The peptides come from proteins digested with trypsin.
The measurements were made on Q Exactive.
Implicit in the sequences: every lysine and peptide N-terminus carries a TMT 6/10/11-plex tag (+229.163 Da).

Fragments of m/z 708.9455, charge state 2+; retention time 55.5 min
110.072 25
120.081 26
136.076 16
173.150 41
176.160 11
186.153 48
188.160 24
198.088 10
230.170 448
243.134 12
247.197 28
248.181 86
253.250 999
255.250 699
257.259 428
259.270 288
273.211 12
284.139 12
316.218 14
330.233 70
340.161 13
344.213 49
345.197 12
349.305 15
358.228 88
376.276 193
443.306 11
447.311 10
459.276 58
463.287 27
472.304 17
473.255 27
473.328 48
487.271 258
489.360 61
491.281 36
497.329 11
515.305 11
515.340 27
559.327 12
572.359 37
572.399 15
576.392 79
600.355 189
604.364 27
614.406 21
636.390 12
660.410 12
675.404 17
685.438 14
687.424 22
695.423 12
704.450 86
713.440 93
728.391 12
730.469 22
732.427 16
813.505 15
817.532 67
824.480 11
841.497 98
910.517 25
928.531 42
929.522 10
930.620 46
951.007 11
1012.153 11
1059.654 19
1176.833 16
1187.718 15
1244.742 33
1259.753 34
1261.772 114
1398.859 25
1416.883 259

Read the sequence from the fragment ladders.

The precursor at m/z 708.9455, charge 2+, has a neutral mass of 1415.876 Da.

The y series is read from the C-terminus and starts from water plus a proton (19.018):
y1 376.276: +357.258 = K(+229.16)
y2 489.360: +113.084 = L/I
y3 576.392: +87.032 = S
y4 704.450: +128.058 = Q
y5 817.532: +113.082 = L/I
y6 930.620: +113.088 = L/I
y7 1059.654: +129.034 = E
Beyond the last y ion, up to the whole peptide (MH+): 357.23 = Q with the terminal +229.16

b ions read from the N-terminal end; the starting point is a proton (1.007):
b1 358.228: +357.221 = Q with the terminal +229.16
b2 487.271: +129.043 = E
b3 600.355: +113.084 = L/I
b4 713.440: +113.085 = L/I
b5 841.497: +128.057 = Q
b6 928.531: +87.034 = S
Mass difference, last b ion to MH+ minus H2O: 470.34 = a gap that fits K(+229.16) + L/I (order open)

QELLQSLK is the matched peptide, and its calculated mass is 1415.875 Da. Note that the steps do not separate L from I.

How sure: confident
Fragment ions: y1 at 376.276, y2 at 489.360, y3 at 576.392, y4 at 704.450, y5 at 817.532, y6 at 930.620, y7 at 1059.654, b1 at 358.228, b2 at 487.271, b3 at 600.355, b4 at 713.440, b5 at 841.497, b6 at 928.531, y4-NH3 at 687.424, y4-NH3 2+ at 344.213, b4-H2O at 695.423, b6-H2O at 910.517, a1 at 330.233, a2 at 459.276, a3 at 572.359, a5 at 813.505, precursor at 1416.883, intact tag at 230.170